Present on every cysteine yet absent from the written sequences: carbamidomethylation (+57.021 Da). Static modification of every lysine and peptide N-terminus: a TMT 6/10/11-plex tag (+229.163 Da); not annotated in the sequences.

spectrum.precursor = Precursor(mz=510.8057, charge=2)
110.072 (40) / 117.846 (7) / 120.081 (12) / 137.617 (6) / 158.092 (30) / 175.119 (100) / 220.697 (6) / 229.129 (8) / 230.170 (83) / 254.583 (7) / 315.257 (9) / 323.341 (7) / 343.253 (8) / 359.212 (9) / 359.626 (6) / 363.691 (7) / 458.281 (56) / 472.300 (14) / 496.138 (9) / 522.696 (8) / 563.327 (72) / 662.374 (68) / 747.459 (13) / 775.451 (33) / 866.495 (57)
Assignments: 175.119: y1 | 563.327: y5 | 343.253: b1 | 458.281: b2 | 662.374: b4 | 775.451: b5 | 158.092: y1-NH3 | 229.129: y2-NH3 | 315.257: a1 | 747.459: a5 | 120.081: Imm-F | 230.170: whole tag
Shortlist:
1. LDFGLAR (confidence 0.80)
2. IDFGLAR (confidence 0.15)

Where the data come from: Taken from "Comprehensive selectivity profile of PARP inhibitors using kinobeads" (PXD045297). Taxon: Homo sapiens. Conditions of this sample: material: lysate mix of HEK293, K-562, HepG2 cells and placenta; method: kinobeads pull-down, TMT labelled. Protein digestion was performed with trypsin.